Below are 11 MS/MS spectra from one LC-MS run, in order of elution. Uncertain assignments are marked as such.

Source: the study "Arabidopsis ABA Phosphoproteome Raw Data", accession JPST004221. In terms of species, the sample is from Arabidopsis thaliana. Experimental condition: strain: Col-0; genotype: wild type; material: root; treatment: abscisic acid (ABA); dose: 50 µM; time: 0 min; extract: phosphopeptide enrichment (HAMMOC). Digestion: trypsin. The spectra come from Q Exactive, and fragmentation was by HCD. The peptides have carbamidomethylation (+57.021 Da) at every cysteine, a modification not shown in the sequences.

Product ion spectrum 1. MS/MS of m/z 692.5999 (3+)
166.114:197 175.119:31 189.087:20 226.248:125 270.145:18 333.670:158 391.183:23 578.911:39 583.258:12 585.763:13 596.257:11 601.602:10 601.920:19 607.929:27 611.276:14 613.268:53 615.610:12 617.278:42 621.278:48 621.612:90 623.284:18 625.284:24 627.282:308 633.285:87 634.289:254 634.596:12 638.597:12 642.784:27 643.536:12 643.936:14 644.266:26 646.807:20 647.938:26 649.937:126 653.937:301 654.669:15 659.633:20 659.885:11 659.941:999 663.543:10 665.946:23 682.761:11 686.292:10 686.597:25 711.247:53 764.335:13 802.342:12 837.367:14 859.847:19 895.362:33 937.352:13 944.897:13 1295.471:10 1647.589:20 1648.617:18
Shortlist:
1. S(ph)SSGSRS(ph)PPYEDGYDRR | 0.30
2. SS(ph)SGSRS(ph)PPYEDGYDRR | 0.20
3. SSSGS(ph)RS(ph)PPYEDGYDRR | 0.15
4. SSS(ph)GSRS(ph)PPYEDGYDRR | 0.10
The site of the modification is ambiguous.
Measured neutral mass: 2074.778 Da
Assigned peaks, assuming the first: 166.11 y(2)++, 175.12 y(1), 333.67 y(5)++, 391.18 y(6)++, 578.91 y(14)+++, 585.76 y(9)++, 625.28 y(10)-H2O++, 634.29 y(10)++, 659.94 precursor-H3PO4+++, 686.60 precursor-H2O+++, 711.25 b(7)-H3PO4, 764.34 y(6)-NH3, 1647.59 b(15)-H3PO4

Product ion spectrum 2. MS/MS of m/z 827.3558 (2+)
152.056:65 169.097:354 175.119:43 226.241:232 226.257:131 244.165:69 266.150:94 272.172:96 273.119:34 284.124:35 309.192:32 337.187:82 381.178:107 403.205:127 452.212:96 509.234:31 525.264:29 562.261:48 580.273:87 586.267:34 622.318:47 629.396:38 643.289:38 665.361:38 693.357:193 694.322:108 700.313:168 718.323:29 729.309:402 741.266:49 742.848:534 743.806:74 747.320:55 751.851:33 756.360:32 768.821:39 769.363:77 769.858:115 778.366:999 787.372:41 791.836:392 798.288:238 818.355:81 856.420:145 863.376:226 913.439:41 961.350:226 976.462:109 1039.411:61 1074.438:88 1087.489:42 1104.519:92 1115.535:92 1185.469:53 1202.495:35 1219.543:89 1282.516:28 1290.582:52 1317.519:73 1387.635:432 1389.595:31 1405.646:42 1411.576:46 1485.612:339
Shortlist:
1. APPADQLYGGGGS(ph)GGGGR | 0.99
Precursor error: +1.6 ppm
Measured neutral mass: 1652.697 Da
Assigned peaks: 169.10 b(2), 175.12 y(1), 266.15 b(3), 284.12 PAD internal, 309.19 a(4), 337.19 b(4), 381.18 PPAD internal, 403.21 y(5), 452.21 b(5), 509.23 PPADQ internal, 525.26 PADQL internal, 562.26 b(6)-H2O, 580.27 b(6), 586.27 y(8)-H3PO4, 622.32 PPADQL internal, 643.29 y(9)-H3PO4, 665.36 a(7), 693.36 b(7), 694.32 y(16)-H3PO4++, 700.31 y(10)-H3PO4, 741.27 y(9), 742.85 y(17)-H3PO4++, 778.37 precursor-H3PO4++, 791.84 y(17)++, 798.29 y(10), 818.36 precursor-H2O++, 856.42 b(8), 863.38 y(11)-H3PO4, 913.44 b(9), 961.35 y(11), 976.46 y(12)-H3PO4, 1074.44 y(12), 1104.52 y(13)-H3PO4, 1185.47 y(13)-NH3, 1202.50 y(13), 1219.54 y(14)-H3PO4, 1290.58 y(15)-H3PO4, 1317.52 y(14), 1387.64 y(16)-H3PO4, 1485.61 y(16)

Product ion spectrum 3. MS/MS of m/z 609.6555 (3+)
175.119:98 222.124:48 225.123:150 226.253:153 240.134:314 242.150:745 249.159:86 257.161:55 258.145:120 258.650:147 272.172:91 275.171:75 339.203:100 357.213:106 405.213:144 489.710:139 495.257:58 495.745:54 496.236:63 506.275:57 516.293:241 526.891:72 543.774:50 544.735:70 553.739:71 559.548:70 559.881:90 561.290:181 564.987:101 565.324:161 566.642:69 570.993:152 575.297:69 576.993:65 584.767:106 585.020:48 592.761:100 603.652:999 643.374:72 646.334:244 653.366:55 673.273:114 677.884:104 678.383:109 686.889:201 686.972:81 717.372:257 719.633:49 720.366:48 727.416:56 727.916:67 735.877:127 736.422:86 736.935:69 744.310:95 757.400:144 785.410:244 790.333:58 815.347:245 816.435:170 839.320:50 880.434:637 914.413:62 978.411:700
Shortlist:
1. EKVSS(ph)PPRVPNPAIQK | 0.85
Precursor error: -0.3 ppm
Measured neutral mass: 1825.945 Da
Assigned peaks: 240.13 b(2)-H2O, 257.16 y(2)-H2O, 258.15 b(2), 275.17 y(2), 339.20 b(3)-H2O, 357.21 b(3), 566.64 y(15)+++, 576.99 precursor-H3PO4+++, 603.65 precursor-H2O+++, 643.37 y(12)-H3PO4++, 653.37 y(6)-NH3, 686.89 y(13)-H3PO4++, 727.92 b(14)-H3PO4++, 735.88 y(13)++, 736.42 y(14)-H3PO4++, 785.41 y(14)++

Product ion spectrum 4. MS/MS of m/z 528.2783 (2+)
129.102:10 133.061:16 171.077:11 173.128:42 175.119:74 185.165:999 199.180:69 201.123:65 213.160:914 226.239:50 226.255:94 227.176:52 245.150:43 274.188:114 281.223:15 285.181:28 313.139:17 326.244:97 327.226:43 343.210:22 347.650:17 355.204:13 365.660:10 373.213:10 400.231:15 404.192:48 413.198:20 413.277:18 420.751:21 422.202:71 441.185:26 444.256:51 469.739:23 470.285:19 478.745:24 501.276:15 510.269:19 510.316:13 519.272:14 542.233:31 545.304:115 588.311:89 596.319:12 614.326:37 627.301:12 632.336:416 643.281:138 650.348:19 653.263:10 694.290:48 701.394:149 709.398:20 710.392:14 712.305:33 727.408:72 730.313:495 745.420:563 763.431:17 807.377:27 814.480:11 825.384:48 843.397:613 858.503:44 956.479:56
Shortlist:
1. VLLSTTS(ph)VR | 0.98
Precursor error: -0.3 ppm
Measured neutral mass: 1054.542 Da
Assigned peaks: 173.13 LS-CO internal, 175.12 y(1), 185.17 a(2), 199.18 LL-CO internal, 201.12 LS internal, 213.16 b(2), 227.18 LL internal, 274.19 y(2), 313.14 y(5)-H2O++, 326.24 b(3), 343.21 y(3)-H3PO4, 365.66 y(6)++, 373.21 y(7)-H3PO4++, 413.20 y(7)-H2O++, 413.28 b(4), 422.20 y(7)++, 441.19 y(3), 444.26 y(4)-H3PO4, 469.74 y(8)-H2O++, 478.75 y(8)++, 519.27 precursor-H2O++, 542.23 y(4), 545.30 y(5)-H3PO4, 632.34 y(6)-H3PO4, 643.28 y(5), 712.31 y(6)-H2O, 730.31 y(6), 745.42 y(7)-H3PO4, 825.38 y(7)-H2O, 843.40 y(7), 858.50 y(8)-H3PO4, 956.48 y(8)

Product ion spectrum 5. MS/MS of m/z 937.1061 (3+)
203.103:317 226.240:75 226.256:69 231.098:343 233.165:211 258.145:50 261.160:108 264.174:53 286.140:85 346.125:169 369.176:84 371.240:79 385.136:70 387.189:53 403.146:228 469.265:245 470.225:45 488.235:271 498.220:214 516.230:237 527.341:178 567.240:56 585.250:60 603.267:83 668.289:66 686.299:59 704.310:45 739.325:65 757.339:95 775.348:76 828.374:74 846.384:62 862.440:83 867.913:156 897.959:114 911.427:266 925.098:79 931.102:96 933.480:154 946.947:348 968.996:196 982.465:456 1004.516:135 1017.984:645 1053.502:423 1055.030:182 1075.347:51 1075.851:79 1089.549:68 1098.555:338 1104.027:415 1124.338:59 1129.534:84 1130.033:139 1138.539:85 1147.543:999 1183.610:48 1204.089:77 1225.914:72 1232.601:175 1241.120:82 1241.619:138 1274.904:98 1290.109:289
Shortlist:
1. TEDGLSTAAAASGSTAVQSS(ph)PPTDRPVR | 0.65
2. TEDGLSTAAAASGSTAVQS(ph)SPPTDRPVR | 0.20
3. TEDGLSTAAAASGS(ph)TAVQSSPPTDRPVR | 0.10
The site of the modification is ambiguous.
Protein match: Choline-phosphate cytidylyltransferase 1 (CCT1, Q9ZV56)
Protein's organism: Arabidopsis thaliana
Measured neutral mass: 2808.296 Da
Assigned peaks, assuming the first: 203.10 a(2), 231.10 b(2), 258.15 GLS internal, 264.17 y(4)++, 286.14 DGL internal, 346.13 b(3), 371.24 y(3), 385.14 b(4)-H2O, 403.15 b(4), 469.27 y(8)++, 488.24 a(5), 498.22 b(5)-H2O, 516.23 b(5), 527.34 y(4), 585.25 b(6)-H2O, 603.27 b(6), 686.30 b(7)-H2O, 704.31 b(7), 757.34 b(8)-H2O, 775.35 b(8), 828.37 b(9)-H2O, 846.38 b(9), 862.44 y(17)-H3PO4++, 867.91 y(16)++, 897.96 y(18)-H3PO4++, 911.43 y(17)++, 931.10 precursor-H2O+++, 933.48 y(19)-H3PO4++, 946.95 y(18)++, 969.00 y(20)-H3PO4++, 982.47 y(19)++, 1004.52 y(21)-H3PO4++, 1017.98 y(20)++, 1053.50 y(21)++, 1055.03 y(22)-H3PO4++, 1098.56 y(23)-H3PO4++, 1104.03 y(22)++, 1138.54 y(23)-H2O++, 1147.54 y(23)++, 1183.61 y(25)-H3PO4++, 1204.09 y(24)++, 1232.60 y(25)++, 1241.12 y(26)-H3PO4++, 1241.62 y(26)-H3PO4++ isotope, 1290.11 y(26)++

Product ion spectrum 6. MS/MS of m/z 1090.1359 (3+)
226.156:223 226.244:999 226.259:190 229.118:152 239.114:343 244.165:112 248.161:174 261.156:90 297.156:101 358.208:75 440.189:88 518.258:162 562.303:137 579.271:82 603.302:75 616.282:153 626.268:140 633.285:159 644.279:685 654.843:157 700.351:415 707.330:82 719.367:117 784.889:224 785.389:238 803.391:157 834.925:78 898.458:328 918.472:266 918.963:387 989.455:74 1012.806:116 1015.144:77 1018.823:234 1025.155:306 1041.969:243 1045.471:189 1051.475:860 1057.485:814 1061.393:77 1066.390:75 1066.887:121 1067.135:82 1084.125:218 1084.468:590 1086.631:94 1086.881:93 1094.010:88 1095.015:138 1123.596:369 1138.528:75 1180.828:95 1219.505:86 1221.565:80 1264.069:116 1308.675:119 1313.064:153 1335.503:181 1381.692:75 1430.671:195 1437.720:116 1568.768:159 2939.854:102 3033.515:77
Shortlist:
1. HTSNGFPSSS(ph)PSS(ph)PAVMEGQPKPTPPEETK | 0.45
2. HTSNGFPSSS(ph)PS(ph)SPAVMEGQPKPTPPEETK | 0.10
3. HTSNGFPSS(ph)SPSS(ph)PAVMEGQPKPTPPEETK | 0.10
4. HTSNGFPS(ph)SSPSS(ph)PAVMEGQPKPTPPEETK | 0.10
The site of the modification is ambiguous.
Measured neutral mass: 3267.386 Da
Assigned peaks, assuming the first: 226.16 PK internal, 239.11 b(2), 248.16 y(2), 440.19 b(4), 562.30 y(10)++, 603.30 y(5), 616.28 a(6), 626.27 b(6)-H2O, 644.28 b(6), 654.84 y(12)++, 700.35 y(6), 719.37 y(13)++, 784.89 y(14)++, 785.39 y(14)++ isotope, 898.46 y(8), 918.47 y(17)++, 1045.47 y(19)++, 1057.49 precursor-H3PO4+++, 1084.13 precursor-H2O+++, 1084.47 precursor-NH3+++, 1094.01 y(20)++, 1123.60 y(10), 1264.07 y(24)-H3PO4++, 1308.68 y(12), 1313.06 y(24)++, 1335.50 b(13)-H3PO4, 1437.72 y(13), 1568.77 y(14)

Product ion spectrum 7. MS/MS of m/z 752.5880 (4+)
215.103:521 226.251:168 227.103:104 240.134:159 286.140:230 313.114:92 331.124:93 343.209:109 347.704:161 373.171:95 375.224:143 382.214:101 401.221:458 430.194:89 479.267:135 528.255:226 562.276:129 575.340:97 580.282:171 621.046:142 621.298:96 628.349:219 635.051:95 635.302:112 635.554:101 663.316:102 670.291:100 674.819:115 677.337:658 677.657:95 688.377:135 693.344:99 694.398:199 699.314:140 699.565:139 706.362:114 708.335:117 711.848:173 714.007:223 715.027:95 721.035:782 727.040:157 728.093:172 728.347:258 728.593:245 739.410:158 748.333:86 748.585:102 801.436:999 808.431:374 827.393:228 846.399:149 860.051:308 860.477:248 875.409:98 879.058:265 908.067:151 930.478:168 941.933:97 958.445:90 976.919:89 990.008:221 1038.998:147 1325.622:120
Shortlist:
1. VDASGPEDCPEEGRLPDAGPPS(ph)PATHLR | 0.90
Precursor error: +1.7 ppm
Measured neutral mass: 3006.323 Da
Assigned peaks: 215.10 b(2), 286.14 b(3), 331.12 DASG internal, 347.70 y(6)++, 373.17 b(4), 382.21 y(7)-H3PO4++, 430.19 b(5), 479.27 y(9)-H3PO4++, 528.26 y(9)++, 694.40 y(6), 728.09 precursor-H3PO4++++, 728.35 precursor-H3PO4++++ isotope, 728.59 precursor-H3PO4++++ 2nd isotope, 748.33 precursor-NH3++++, 748.59 precursor-NH3++++ isotope, 860.05 y(23)+++, 860.48 y(8)-H3PO4, 879.06 y(24)+++, 908.07 y(25)+++, 958.45 y(8), 976.92 b(19)++, 990.01 y(19)-H3PO4++, 1039.00 y(19)++

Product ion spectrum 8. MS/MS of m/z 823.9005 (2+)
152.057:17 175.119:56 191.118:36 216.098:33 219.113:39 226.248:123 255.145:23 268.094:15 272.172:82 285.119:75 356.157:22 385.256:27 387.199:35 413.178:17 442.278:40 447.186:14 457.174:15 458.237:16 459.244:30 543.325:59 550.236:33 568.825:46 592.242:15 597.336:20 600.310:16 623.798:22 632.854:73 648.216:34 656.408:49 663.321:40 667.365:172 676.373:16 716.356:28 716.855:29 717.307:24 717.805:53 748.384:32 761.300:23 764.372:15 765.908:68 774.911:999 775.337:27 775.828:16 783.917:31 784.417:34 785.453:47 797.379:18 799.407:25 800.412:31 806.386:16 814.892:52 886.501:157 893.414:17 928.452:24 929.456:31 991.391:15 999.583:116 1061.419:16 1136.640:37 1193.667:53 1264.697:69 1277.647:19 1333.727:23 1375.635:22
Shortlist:
1. SQS(ph)AGHLTELTGLPR | 0.99
Precursor error: +2.4 ppm
Measured neutral mass: 1645.786 Da
Assigned peaks: 175.12 y(1), 216.10 b(2), 255.15 y(2)-NH3, 272.17 y(2), 285.12 b(3)-H3PO4, 356.16 b(4)-H3PO4, 385.26 y(3), 413.18 b(5)-H3PO4, 442.28 y(4), 543.33 y(5), 550.24 b(6)-H3PO4, 568.83 y(10)++, 597.34 y(11)++, 632.85 y(12)++, 648.22 b(6), 656.41 y(6), 663.32 b(7)-H3PO4, 667.37 y(13)-H3PO4++, 716.36 y(13)++, 716.86 y(13)++ isotope, 761.30 b(7), 764.37 b(8)-H3PO4, 774.91 precursor-H3PO4++, 785.45 y(7), 814.89 precursor-H2O++, 886.50 y(8), 893.41 b(9)-H3PO4, 991.39 b(9), 999.58 y(9), 1136.64 y(10), 1193.67 y(11), 1264.70 y(12), 1277.65 b(13)-H3PO4, 1333.73 y(13)-H3PO4, 1375.64 b(13)

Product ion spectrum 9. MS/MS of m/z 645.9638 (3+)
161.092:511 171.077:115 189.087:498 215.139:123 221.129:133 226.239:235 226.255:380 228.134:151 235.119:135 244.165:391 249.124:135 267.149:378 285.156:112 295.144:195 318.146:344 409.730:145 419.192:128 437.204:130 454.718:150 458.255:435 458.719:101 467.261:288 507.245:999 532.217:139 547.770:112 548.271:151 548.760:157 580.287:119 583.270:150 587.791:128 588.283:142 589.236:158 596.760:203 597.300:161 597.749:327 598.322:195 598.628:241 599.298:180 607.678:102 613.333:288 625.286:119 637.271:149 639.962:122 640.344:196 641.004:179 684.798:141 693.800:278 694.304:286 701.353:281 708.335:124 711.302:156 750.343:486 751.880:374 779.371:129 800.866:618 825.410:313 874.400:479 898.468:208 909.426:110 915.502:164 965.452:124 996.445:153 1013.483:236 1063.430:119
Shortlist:
1. TSFTLEEDPHASPLS(ph)PK | 0.80
2. TSFTLEEDPHAS(ph)PLSPK | 0.20
The site of the modification is ambiguous.
Measured neutral mass: 1934.870 Da
Assigned peaks, assuming the first: 161.09 a(2), 171.08 b(2)-H2O, 189.09 b(2), 215.14 TL internal, 221.13 FT-CO internal, 235.12 PH internal, 244.17 y(2), 249.12 FT internal, 318.15 b(3)-H2O, 409.73 y(8)-H3PO4++, 419.19 b(4)-H2O, 437.20 b(4), 458.26 y(9)-H3PO4++, 458.72 y(8)++, 507.25 y(9)++, 580.29 y(11)-H3PO4++, 583.27 y(15)+++, 639.96 precursor-H2O+++, 684.80 y(12)-H2O++, 693.80 y(12)++, 694.30 y(12)++ isotope, 701.35 y(13)-H3PO4++, 708.34 y(6), 750.34 y(13)++, 751.88 y(14)-H3PO4++, 779.37 y(7), 800.87 y(14)++, 825.41 y(15)-H3PO4++, 874.40 y(15)++, 915.50 y(9)-H3PO4, 1013.48 y(9)

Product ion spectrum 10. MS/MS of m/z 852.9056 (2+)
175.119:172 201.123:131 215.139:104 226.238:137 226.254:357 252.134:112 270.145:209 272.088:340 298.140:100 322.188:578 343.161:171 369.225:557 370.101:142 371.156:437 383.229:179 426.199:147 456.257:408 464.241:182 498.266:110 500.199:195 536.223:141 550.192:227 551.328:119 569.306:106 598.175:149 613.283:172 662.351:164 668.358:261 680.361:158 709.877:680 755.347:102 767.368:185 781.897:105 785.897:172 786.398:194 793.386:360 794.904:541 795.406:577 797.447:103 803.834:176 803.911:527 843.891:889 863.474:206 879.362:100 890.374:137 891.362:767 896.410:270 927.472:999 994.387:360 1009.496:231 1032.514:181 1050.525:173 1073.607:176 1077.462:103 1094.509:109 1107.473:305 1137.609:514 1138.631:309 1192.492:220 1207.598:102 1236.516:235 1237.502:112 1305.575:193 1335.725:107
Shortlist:
1. STT(ph)PTPIPNLM(ox)PPSR | 0.75
2. S(ph)TTPTPIPNLM(ox)PPSR | 0.05
The site of the modification is ambiguous.
Protein match: Coiled-coil domain-containing protein SCD2 (SCD2, Q8RWD5)
Protein's organism: Arabidopsis thaliana
Measured neutral mass: 1703.797 Da
Assigned peaks, assuming the first: 175.12 y(1), 370.10 b(3), 456.26 y(4), 464.24 y(8)++, 550.19 b(5)-H2O, 569.31 y(10)++, 668.36 y(12)++, 680.36 b(7)-H3PO4, 709.88 y(13)-H3PO4++, 803.91 precursor-H3PO4++, 863.47 y(8)-CH4SO, 927.47 y(8), 1073.61 y(10)-CH4SO, 1137.61 y(10)

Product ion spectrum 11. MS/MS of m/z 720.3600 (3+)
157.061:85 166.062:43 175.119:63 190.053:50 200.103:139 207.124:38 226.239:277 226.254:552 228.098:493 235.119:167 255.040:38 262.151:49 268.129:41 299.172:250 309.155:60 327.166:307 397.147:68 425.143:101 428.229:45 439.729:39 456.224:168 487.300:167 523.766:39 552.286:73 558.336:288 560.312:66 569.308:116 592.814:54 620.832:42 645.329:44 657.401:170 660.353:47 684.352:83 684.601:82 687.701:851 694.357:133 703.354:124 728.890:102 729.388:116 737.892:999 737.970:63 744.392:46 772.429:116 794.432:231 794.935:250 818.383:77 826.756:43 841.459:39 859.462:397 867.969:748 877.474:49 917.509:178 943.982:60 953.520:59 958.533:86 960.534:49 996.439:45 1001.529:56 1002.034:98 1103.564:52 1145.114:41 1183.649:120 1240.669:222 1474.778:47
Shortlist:
1. SS(ph)AVFIPHGPGAVSDVAAQIR | 0.65
2. S(ph)SAVFIPHGPGAVSDVAAQIR | 0.35
The site of the modification is ambiguous.
Protein match: Hypersensitive-induced response protein 3 (HIR3, Q9SRH6)
Protein's organism: Arabidopsis thaliana
Measured neutral mass: 2158.058 Da
Assigned peaks, assuming the first: 157.06 b(2)-H3PO4, 175.12 y(1), 200.10 AQ internal, 207.12 PH-CO internal, 228.10 b(3)-H3PO4, 235.12 PH internal, 255.04 b(2), 327.17 b(4)-H3PO4, 397.15 a(4), 425.14 b(4), 439.73 b(9)-H3PO4++, 487.30 y(4), 552.29 b(12)-H3PO4++, 558.34 y(5), 620.83 y(13)++, 645.33 b(14)-H3PO4++, 657.40 y(6), 687.70 precursor-H3PO4+++, 728.89 y(15)-H2O++, 729.39 y(15)-NH3++, 737.89 y(15)++, 772.43 y(7), 794.43 y(16)++, 794.94 y(16)++ isotope, 841.46 y(8)-H2O, 859.46 y(8), 867.97 y(17)++, 917.51 y(18)++, 943.98 b(20)-H3PO4++, 958.53 y(9), 1103.56 b(12)-H3PO4, 1183.65 y(12), 1240.67 y(13), 1474.78 y(15)